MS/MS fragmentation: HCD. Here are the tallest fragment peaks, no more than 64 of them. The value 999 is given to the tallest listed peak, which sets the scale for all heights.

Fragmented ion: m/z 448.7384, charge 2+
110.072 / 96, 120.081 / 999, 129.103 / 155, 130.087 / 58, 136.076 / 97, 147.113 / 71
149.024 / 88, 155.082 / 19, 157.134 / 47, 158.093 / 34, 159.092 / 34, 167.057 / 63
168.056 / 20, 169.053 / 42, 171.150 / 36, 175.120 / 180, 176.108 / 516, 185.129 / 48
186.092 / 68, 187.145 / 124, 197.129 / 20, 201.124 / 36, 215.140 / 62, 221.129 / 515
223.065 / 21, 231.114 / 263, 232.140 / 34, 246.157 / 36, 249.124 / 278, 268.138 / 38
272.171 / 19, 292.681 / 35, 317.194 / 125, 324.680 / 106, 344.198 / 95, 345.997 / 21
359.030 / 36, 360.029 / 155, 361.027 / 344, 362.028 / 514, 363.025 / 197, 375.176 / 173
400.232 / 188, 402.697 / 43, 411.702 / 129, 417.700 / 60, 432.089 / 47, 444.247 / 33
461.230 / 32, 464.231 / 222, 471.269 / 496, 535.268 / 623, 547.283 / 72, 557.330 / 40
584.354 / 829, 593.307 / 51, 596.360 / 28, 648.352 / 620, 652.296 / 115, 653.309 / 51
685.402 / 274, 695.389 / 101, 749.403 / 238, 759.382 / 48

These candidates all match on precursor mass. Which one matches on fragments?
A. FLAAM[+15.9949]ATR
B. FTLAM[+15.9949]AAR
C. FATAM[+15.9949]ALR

B fits best. b and y ions that find a matching peak: 2 for A, 10 for B and 2 for C.

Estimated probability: 99%
Peak annotations: F immonium (120.081); int LA-CO (157.134); y1-NH3 (158.093); y1 (175.120); int LA (185.129); int TL-CO (187.145); int TL-H2O (197.129); int TL (215.140); a2 (221.129); b2-H2O (231.114); y2 (246.157); b2 (249.124); y5(2+) (268.138); y6-CH4SO(2+) (292.681); y3 (317.194); y6(2+) (324.680); b3-H2O (344.198); y4-CH4SO (400.232); y4 (464.231); y5-CH4SO (471.269); y5 (535.268); y6-CH4SO (584.354); y6 (648.352); y7-CH4SO (685.402); y7 (749.403)